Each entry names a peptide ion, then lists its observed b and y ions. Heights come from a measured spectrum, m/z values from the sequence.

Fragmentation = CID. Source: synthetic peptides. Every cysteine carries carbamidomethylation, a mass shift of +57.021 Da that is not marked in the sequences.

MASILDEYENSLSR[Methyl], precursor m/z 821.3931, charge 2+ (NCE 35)
> 276.167 100 "y2"
> 290.117 40 "b3"
> 389.251 70 "y3"
> 403.201 70 "b4"
> 476.283 140 "y4"
> 516.285 100 "b5"
> 590.326 380 "y5"
> 620.296 60 "y10²⁺"
> 631.312 110 "b6"
> 676.838 50 "y11²⁺"
> 719.368 440 "y6"
> 720.354 370 "y12²⁺"
> 755.873 50 "y13²⁺"
> 760.355 140 "b7"
> 882.432 520 "y7"
> 923.418 130 "b8"
> 1011.474 280 "y8"
> 1052.460 100 "b9"
> 1126.501 1000 "y9"
> 1166.503 60 "b10"
> 1239.585 530 "y10"
> 1253.535 70 "b11"
> 1352.669 50 "y11"
> 1366.620 80 "b12"
> 1439.701 40 "y12"
> 1453.651 50 "b13"

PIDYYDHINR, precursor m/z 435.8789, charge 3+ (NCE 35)
> 175.119 30 "y1"
> 211.144 70 "b2"
> 270.156 90 "y4²⁺"
> 289.162 80 "y2"
> 326.171 50 "b3"
> 327.670 40 "y5²⁺"
> 402.246 650 "y3"
> 409.201 120 "y6²⁺"
> 452.695 50 "b7²⁺"
> 489.234 50 "b4"
> 490.733 160 "y7²⁺"
> 509.237 30 "b8²⁺"
> 539.305 650 "y4"
> 548.246 1000 "y8²⁺"
> 566.259 20 "b9²⁺"
> 604.788 340 "y9²⁺"
> 652.298 20 "b5"
> 654.332 40 "y5"
> 767.325 40 "b6"
> 817.395 30 "y6"

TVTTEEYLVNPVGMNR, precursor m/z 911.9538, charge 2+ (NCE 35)
> 289.162 10 "y2"
> 420.202 60 "y3"
> 477.224 200 "y4"
> 500.274 30 "y9²⁺"
> 532.261 40 "b5"
> 576.292 30 "y5"
> 646.327 60 "y11²⁺"
> 673.345 670 "y6"
> 761.372 30 "y13²⁺"
> 787.388 1000 "y7"
> 811.896 60 "y14²⁺"
> 824.367 90 "b7"
> 886.456 370 "y8"
> 937.451 180 "b8"
> 999.540 180 "y9"
> 1036.520 260 "b9"
> 1150.563 250 "b10"
> 1162.604 130 "y10"
> 1247.615 110 "b11"
> 1291.646 60 "y11"
> 1346.684 100 "b12"
> 1403.705 60 "b13"
> 1420.689 80 "y12"
> 1521.737 20 "y13"
> 1534.746 70 "b14"
> 1648.789 20 "b15"

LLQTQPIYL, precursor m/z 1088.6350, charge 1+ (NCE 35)
> 355.234 121 "b3"
> 456.282 212 "b4"
> 505.302 1000 "y4"
> 584.340 879 "b5"
> 633.361 151 "y5"
> 681.393 61 "b6"
> 734.408 91 "y6"
> 794.477 394 "b7"
> 862.467 61 "y7"
> 957.540 394 "b8"

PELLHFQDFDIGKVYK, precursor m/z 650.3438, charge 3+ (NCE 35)
> 227.103 80 "b2"
> 310.176 40 "y2"
> 340.187 90 "b3"
> 354.226 70 "y6²⁺"
> 409.245 30 "y3"
> 411.740 30 "y7²⁺"
> 433.232 60 "b7²⁺"
> 485.274 190 "y8²⁺"
> 490.745 130 "b8²⁺"
> 537.340 140 "y4"
> 542.787 80 "y9²⁺"
> 564.280 50 "b9²⁺"
> 590.330 140 "b5"
> 594.361 230 "y5"
> 606.817 80 "y10²⁺"
> 621.793 1000 "b10²⁺"
> 678.335 20 "b11²⁺"
> 680.351 180 "y11²⁺"
> 706.846 20 "b12²⁺"
> 707.445 170 "y6"
> 737.398 70 "b6"
> 748.880 240 "y12²⁺"
> 770.893 70 "b13²⁺"
> 805.422 190 "y13²⁺"
> 820.428 90 "b14²⁺"
> 822.472 130 "y7"
> 861.964 460 "y14²⁺"
> 865.457 30 "b7"
> 901.959 190 "b15²⁺"
> 926.486 230 "y15²⁺"
> 969.540 70 "y8"
> 980.484 120 "b8"
> 1084.567 110 "y9"
> 1127.552 30 "b9"
> 1212.626 20 "y10"
> 1242.579 40 "b10"
> 1355.663 20 "b11"

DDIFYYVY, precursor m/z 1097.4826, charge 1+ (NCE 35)
> 491.214 20 "b4"
> 607.276 20 "y4"
> 654.277 90 "b5"
> 754.345 20 "y5"
> 817.340 390 "b6"
> 916.409 1000 "b7"

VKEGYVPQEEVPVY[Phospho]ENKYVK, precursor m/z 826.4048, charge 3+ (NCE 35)
> 326.195 10 "y5²⁺"
> 357.213 30 "b3"
> 409.245 30 "y3"
> 414.235 20 "b4"
> 512.231 30 "y7²⁺"
> 515.764 20 "b9²⁺"
> 537.340 30 "y4"
> 561.765 20 "y8²⁺"
> 577.298 130 "b5"
> 580.285 40 "b10²⁺"
> 610.292 1000 "y9²⁺"
> 629.819 20 "b11²⁺"
> 651.382 30 "y5"
> 659.826 150 "y10²⁺"
> 676.366 330 "b6"
> 678.346 20 "b12²⁺"
> 724.347 10 "y11²⁺"
> 727.880 20 "b13²⁺"
> 773.419 40 "b7"
> 780.425 70 "y6"
> 788.868 50 "y12²⁺"
> 852.898 120 "y13²⁺"
> 901.478 880 "b8"
> 913.916 10 "b15²⁺"
> 950.958 170 "y15²⁺"
> 970.938 20 "b16²⁺"
> 1023.455 120 "y7"
> 1030.520 30 "b9"
> 1032.490 70 "y16²⁺"
> 1034.985 10 "b17²⁺"
> 1061.001 270 "y17²⁺"
> 1116.517 470 "b18²⁺"
> 1122.523 50 "y8"
> 1125.522 220 "y18²⁺"
> 1159.563 130 "b10"
> 1166.051 100 "b19²⁺"
> 1189.569 10 "y19²⁺"
> 1219.576 580 "y9"
> 1258.631 430 "b11"
> 1318.644 30 "y10"

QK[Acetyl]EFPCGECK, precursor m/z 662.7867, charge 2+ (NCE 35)
> 299.171 30 "b2"
> 307.143 50 "y2"
> 375.649 10 "y6²⁺"
> 428.214 20 "b3"
> 449.183 20 "y7²⁺"
> 493.208 90 "y4"
> 575.282 50 "b4"
> 598.757 60 "y9²⁺"
> 750.291 1000 "y6"
> 897.359 210 "y7"
> 1018.430 30 "b8"
> 1026.402 170 "y8"
> 1178.460 10 "b9"

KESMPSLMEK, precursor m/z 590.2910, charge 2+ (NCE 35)
> 258.145 150 "b2"
> 276.155 50 "y2"
> 345.177 20 "b3"
> 352.686 20 "y6²⁺"
> 407.196 70 "y3"
> 476.217 140 "b4"
> 517.238 10 "b9²⁺"
> 520.280 20 "y4"
> 526.244 10 "y9²⁺"
> 573.270 210 "b5"
> 607.312 30 "y5"
> 660.302 10 "b6"
> 704.365 680 "y6"
> 773.386 100 "b7"
> 835.405 130 "y7"
> 904.427 180 "b8"
> 922.437 890 "y8"
> 1033.469 330 "b9"
> 1051.480 1000 "y9"

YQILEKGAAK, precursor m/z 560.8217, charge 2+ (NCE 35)
> 218.150 20 "y2"
> 292.129 640 "b2"
> 346.208 100 "y4"
> 388.221 20 "b6²⁺"
> 405.213 190 "b3"
> 415.261 80 "y8²⁺"
> 452.250 30 "b8²⁺"
> 474.303 230 "y5"
> 479.290 130 "y9²⁺"
> 487.769 30 "b9²⁺"
> 518.297 70 "b4"
> 603.346 220 "y6"
> 647.340 50 "b5"
> 716.430 580 "y7"
> 775.435 20 "b6"
> 829.514 1000 "y8"
> 832.456 10 "b7"
> 903.493 40 "b8"
> 957.573 30 "y9"
> 974.531 130 "b9"

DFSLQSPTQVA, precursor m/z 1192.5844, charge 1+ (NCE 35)
> 515.282 180 "y5"
> 602.314 140 "y6"
> 678.309 50 "b6"
> 730.373 60 "y7"
> 775.362 20 "b7"
> 843.457 40 "y8"
> 876.410 20 "b8"
> 930.489 60 "y9"
> 1004.468 190 "b9"
> 1077.557 20 "y10"
> 1103.537 1000 "b10"

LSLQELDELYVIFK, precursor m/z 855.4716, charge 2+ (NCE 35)
> 294.181 67 "y2"
> 407.265 167 "y3"
> 442.266 133 "b4"
> 456.265 33 "y7²⁺"
> 506.334 233 "y4"
> 570.321 33 "y9²⁺"
> 571.309 200 "b5"
> 669.397 200 "y5"
> 684.393 333 "b6"
> 698.872 167 "y11²⁺"
> 755.414 367 "y12²⁺"
> 782.481 300 "y6"
> 798.930 100 "y13²⁺"
> 799.420 333 "b7"
> 911.524 100 "y7"
> 928.462 133 "b8"
> 1026.551 1000 "y8"
> 1041.546 100 "b9"
> 1139.635 567 "y9"
> 1204.610 133 "b10"
> 1268.677 333 "y10"
> 1303.678 133 "b11"
> 1396.736 67 "y11"
> 1416.762 167 "b12"
> 1563.830 100 "b13"

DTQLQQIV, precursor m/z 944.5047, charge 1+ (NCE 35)
> 345.140 10 "b3"
> 458.225 40 "b4"
> 487.287 20 "y4"
> 586.283 60 "b5"
> 600.372 10 "y5"
> 714.342 150 "b6"
> 728.430 20 "y6"
> 827.426 1000 "b7"
> 829.478 20 "y7"

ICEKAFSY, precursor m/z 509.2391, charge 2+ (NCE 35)
> 182.081 720 "y1"
> 269.113 1000 "y2"
> 274.122 350 "b2"
> 375.186 40 "b6²⁺"
> 403.165 110 "b3"
> 416.182 140 "y3"
> 418.702 470 "b7²⁺"
> 452.697 450 "y7²⁺"
> 487.219 470 "y4"
> 531.260 30 "b4"
> 602.297 90 "b5"
> 615.314 220 "y5"
> 744.356 960 "y6"
> 749.365 490 "b6"
> 836.397 610 "b7"
> 904.387 270 "y7"